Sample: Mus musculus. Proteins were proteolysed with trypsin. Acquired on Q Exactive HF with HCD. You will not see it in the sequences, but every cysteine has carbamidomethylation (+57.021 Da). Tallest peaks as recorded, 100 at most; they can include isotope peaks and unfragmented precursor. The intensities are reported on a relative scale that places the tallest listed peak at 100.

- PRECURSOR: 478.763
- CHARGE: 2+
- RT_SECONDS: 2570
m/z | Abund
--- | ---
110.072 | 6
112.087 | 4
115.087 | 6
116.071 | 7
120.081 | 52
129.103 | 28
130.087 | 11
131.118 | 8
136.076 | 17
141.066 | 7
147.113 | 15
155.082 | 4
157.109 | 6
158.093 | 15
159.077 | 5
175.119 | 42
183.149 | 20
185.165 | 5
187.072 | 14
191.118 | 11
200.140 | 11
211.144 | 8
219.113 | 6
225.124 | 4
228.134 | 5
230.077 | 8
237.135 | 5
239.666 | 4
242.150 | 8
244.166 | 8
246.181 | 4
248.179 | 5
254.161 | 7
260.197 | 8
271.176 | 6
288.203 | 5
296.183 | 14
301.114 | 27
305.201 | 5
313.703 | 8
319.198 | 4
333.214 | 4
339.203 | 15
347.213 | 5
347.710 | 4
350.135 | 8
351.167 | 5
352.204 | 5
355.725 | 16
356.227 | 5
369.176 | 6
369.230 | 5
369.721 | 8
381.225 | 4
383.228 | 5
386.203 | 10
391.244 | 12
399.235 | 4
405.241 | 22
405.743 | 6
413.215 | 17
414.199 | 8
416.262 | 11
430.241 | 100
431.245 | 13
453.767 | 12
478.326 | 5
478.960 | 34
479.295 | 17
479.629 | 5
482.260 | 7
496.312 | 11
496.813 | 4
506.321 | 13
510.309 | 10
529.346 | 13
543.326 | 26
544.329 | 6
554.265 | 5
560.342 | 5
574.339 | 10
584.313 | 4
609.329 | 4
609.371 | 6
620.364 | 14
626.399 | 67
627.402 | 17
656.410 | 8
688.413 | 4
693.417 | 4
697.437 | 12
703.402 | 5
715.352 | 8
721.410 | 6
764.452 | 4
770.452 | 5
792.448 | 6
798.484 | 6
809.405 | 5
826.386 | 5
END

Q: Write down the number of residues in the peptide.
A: 9 residues.

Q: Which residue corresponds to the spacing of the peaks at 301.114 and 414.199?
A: A difference of 113.085 is observed; it matches leucine or isoleucine (L/I), residue mass 113.084.

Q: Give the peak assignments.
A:
y1 +R 175.119
y4 +PGT 430.241
y5 +I 543.326
y6 +L 656.410
y7 +N 770.452
b2 +AD 187.072
b3 +N 301.114
b4 +L 414.199
y1-H2O 157.109
y1-NH3 158.093
y4-NH3 413.215
a2 159.077
a4 386.203
immonium R-NH3 112.087
y4 isotope 431.245
y5 isotope 544.329

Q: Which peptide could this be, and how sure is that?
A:
  ADNLIPGTR | 99%
Another precursor seems to contribute: RRPLNTAPIQLR (3+), giving y2 288.203, y3 416.262, y4 529.346, y5 626.399, y6 697.437, y7 798.484